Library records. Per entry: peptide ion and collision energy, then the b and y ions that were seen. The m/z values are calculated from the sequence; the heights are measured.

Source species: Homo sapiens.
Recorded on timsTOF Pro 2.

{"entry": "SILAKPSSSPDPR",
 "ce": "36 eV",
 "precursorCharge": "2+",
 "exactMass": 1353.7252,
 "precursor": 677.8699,
 "peaks": [[201.123,415,"b2"],[272.172,592,"y2"],[314.207,1000,"b3"],[385.245,252,"b4"],[484.251,333,"y4"],[571.283,82,"y5"],[697.424,143,"b7"],[842.400,299,"y8"],[871.488,156,"b9"],[1041.532,68,"y10"],[1083.568,156,"b11"]]}

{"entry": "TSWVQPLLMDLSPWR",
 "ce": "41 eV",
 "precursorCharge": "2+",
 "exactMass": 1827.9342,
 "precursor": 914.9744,
 "peaks": [[375.166,318,"b3"],[474.235,341,"b4"],[545.283,409,"y4"],[602.293,227,"b5"],[699.346,318,"b6"],[812.430,261,"b7"],[904.435,420,"y7"],[1130.603,398,"y9"],[1171.582,114,"b10"],[1227.655,1000,"y10"],[1355.714,125,"y11"],[1454.782,227,"y12"]]}

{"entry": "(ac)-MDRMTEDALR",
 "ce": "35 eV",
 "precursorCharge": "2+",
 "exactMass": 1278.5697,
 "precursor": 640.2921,
 "peaks": [[359.240,1000,"y3"],[445.186,386,"b3"],[474.267,786,"y4"],[576.227,371,"b4"],[603.310,143,"y5"],[677.275,500,"b5"],[704.357,671,"y6"],[835.398,600,"y7"],[921.344,643,"b7"],[992.381,729,"b8"],[1105.465,614,"b9"]]}

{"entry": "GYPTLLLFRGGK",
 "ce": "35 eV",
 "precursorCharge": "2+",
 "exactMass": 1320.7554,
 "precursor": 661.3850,
 "peaks": [[564.325,1000,"y5"],[645.361,782,"b6"],[677.409,400,"y6"],[790.493,727,"y7"],[903.577,709,"y8"],[1004.625,400,"y9"]]}

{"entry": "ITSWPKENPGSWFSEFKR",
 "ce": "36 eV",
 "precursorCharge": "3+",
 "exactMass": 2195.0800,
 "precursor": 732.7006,
 "peaks": [[303.214,345,"y2"],[357.203,338,"b6^2"],[407.216,401,"y6^2"],[450.282,338,"y3"],[488.250,331,"b4"],[500.256,401,"y7^2"],[527.272,225,"b9^2"],[543.772,183,"y8^2"],[555.783,246,"b10^2"],[579.325,289,"y4"],[620.809,345,"y10^2"],[666.357,528,"y5"],[806.399,70,"y13^2"],[813.425,345,"y6"],[854.926,1000,"y14^2"],[947.965,176,"y15^2"],[956.484,148,"b8"],[991.481,472,"y16^2"],[999.505,85,"y7"],[1042.005,430,"y17^2"],[1086.537,155,"y8"],[1110.558,162,"b10"],[1143.558,70,"y9"],[1197.590,77,"b11"],[1240.611,183,"y10"],[1354.654,366,"y11"],[1483.696,169,"y12"]]}

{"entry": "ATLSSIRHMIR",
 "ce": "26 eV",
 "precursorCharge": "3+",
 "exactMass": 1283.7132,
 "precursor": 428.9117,
 "peaks": [[278.655,342,"y4^2"],[356.705,138,"y5^2"],[413.247,243,"y6^2"],[419.243,257,"y3"],[456.763,645,"y7^2"],[500.279,1000,"y8^2"],[556.302,230,"y4"],[556.821,994,"y9^2"],[607.345,349,"y10^2"],[912.520,204,"y7"]]}

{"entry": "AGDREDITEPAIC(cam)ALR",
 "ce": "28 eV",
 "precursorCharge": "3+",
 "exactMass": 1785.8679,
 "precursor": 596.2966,
 "peaks": [[288.203,111,"y2"],[322.635,256,"b6^2"],[359.240,278,"y3"],[400.726,622,"y7^2"],[429.701,567,"b8^2"],[494.223,522,"b9^2"],[519.271,344,"y4"],[529.237,511,"b5"],[542.749,122,"b10^2"],[572.313,111,"y10^2"],[578.267,389,"b11^2"],[632.355,467,"y5"],[644.263,633,"b6"],[703.392,567,"y6"],[757.348,489,"b7"],[800.445,456,"y7"],[858.395,544,"b8"],[858.423,267,"y15^2"],[929.487,278,"y8"],[987.438,1000,"b9"],[1155.528,111,"b11"]]}